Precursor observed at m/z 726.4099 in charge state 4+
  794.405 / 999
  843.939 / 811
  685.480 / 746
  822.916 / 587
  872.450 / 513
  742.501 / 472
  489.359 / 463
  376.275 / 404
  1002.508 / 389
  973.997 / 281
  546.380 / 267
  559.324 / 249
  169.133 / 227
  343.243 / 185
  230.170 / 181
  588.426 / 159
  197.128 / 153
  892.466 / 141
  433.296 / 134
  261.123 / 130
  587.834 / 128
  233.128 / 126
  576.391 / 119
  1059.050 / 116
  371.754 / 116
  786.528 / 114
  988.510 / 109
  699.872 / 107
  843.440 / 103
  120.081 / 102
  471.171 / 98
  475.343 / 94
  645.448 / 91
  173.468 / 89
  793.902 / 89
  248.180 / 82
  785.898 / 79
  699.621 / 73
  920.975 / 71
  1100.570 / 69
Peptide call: [TMT6plex]-NE[Carbamidomethyl]WTK[TMT6plex]PEEDVPYLTPVLK[TMT6plex]
Probability correct: 20%
Lower-ranked matches: [TMT6plex]-NEWTK[TMT6plex]PEED[Carbamidomethyl]VPYLTPVLK[TMT6plex] (confidence 15%); [TMT6plex]-NEWTK[TMT6plex]PE[Carbamidomethyl]EDVPYLTPVLK[TMT6plex] (confidence 15%); [TMT6plex]-NEWTK[TMT6plex]PEE[Carbamidomethyl]DVPYLTPVLK[TMT6plex] (confidence 15%)
Too few site-determining ions to place the modification firmly.
Measured neutral mass: 2901.610 Da
Fragment annotation (best match):
- 169.133: VP-28 internal
- 197.128: VP internal
- 230.170: intact tag
- 233.128: PY-28 internal
- 261.123: PY internal
- 343.243: y(4)^2
- 376.275: y(1)
- 471.171: PEED internal
- 489.359: y(2)
- 587.834: b(5)^2
- 588.426: y(3)
- 685.480: y(4)
- 786.528: y(5)
- 822.916: b(9)^2
- 872.450: b(10)^2
- 920.975: b(11)^2
- 1002.508: b(12)^2
- 1059.050: b(13)^2
- 1100.570: b(14)-18^2

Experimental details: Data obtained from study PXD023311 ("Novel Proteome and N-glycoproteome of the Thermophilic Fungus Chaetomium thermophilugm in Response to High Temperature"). Species sampled: Thermochaetoides thermophila. Recorded for this sample: strain: CGMCC 3.17990; material: mycelium; medium: CCM medium; time: 3 days growth; temperature: 30, 50 and 55 °C mixed in one TMT set; fraction: 1. Proteins were subjected to digestion with trypsin. The fragmentation method was HCD, and the measurements were made on Q Exactive Plus.